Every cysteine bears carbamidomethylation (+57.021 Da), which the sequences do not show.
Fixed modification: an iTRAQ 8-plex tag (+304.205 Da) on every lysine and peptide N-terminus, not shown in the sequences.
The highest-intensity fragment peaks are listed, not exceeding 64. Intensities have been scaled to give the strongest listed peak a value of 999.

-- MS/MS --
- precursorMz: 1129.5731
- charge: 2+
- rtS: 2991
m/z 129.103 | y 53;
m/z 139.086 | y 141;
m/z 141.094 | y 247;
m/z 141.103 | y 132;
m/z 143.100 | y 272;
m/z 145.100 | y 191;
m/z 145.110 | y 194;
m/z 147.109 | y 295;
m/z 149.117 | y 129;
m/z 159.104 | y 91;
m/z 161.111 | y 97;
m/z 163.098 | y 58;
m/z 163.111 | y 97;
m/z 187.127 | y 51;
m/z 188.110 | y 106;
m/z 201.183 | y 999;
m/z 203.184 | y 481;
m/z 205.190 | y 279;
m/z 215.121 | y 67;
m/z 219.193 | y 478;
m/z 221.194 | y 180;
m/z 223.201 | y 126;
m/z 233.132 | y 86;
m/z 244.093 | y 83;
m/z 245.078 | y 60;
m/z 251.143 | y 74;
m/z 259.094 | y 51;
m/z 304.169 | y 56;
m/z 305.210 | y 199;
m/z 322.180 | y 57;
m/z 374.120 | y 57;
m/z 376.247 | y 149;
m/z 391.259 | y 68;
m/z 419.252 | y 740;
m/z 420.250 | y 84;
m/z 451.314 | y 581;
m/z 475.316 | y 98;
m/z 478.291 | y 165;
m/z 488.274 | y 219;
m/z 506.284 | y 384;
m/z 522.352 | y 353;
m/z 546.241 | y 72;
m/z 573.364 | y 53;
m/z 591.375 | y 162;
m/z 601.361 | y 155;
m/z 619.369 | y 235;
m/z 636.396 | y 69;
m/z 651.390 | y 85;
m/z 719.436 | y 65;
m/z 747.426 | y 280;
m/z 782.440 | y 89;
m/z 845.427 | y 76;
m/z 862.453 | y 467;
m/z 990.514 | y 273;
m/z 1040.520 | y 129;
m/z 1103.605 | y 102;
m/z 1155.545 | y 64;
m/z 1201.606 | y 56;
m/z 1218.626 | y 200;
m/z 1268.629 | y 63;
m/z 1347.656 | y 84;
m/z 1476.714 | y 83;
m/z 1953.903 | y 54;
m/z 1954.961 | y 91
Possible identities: {"NSLQDQLDEEMEAK": "99%"}
Chemical formula: C80[13C]14H156N24[15N]2O35S; Share of listed intensity explained: 50%; From protein: Myosin-11 (MYH11, P35749); Protein positions: 1346-1359; Neutral mass: 2257.132 Da; Residues the ladder does not order: none
Assigned peaks:
244.093 → int(QD)
245.078 → int(DE)
259.094 → int(EE)
305.210 → tag ion
374.120 → int(DEE)
391.259 → a1
419.252 → b1
451.314 → y1
478.291 → a2
488.274 → b2-18
506.284 → b2
522.352 → y2
591.375 → a3
601.361 → b3-18
619.369 → b3
651.390 → y3
719.436 → a4
747.426 → b4
782.440 → y4
845.427 → b5-17
862.453 → b5
990.514 → b6
1040.520 → y6
1103.605 → b7
1155.545 → y7
1201.606 → b8-17
1218.626 → b8
1268.629 → y8
1347.656 → b9
1476.714 → b10

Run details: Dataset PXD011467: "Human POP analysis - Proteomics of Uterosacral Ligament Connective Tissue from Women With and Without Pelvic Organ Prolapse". Sample organism: Homo sapiens. Experimental condition: material: uterosacral ligament connective tissue. Protein digestion was performed with trypsin. The spectra were recorded on Q Exactive.